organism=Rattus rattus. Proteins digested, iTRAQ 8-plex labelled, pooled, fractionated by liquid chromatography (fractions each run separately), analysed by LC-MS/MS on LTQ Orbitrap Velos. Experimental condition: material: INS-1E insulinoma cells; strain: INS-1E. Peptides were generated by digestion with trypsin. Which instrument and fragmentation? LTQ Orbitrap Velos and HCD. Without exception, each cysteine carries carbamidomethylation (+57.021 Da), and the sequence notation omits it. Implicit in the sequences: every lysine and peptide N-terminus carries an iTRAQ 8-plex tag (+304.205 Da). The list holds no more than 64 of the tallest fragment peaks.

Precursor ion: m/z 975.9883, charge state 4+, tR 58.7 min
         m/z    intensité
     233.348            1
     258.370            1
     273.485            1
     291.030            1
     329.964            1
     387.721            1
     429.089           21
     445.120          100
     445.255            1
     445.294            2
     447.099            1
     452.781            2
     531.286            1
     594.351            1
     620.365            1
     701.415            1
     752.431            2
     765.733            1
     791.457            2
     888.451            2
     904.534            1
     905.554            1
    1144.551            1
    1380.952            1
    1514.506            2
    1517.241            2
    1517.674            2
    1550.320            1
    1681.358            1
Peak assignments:
y4+: 531.286
y7+ +EEV: 888.451
y10+ +GQA: 1144.551
b6+: 791.457
b7+ +L: 904.534
Leading candidate: ASGASILSTLANLEGEETFEATM[Oxidation]LGQAEEVVQER (0.60); or anything else (0.40)
Measured neutral mass: 3899.924 Da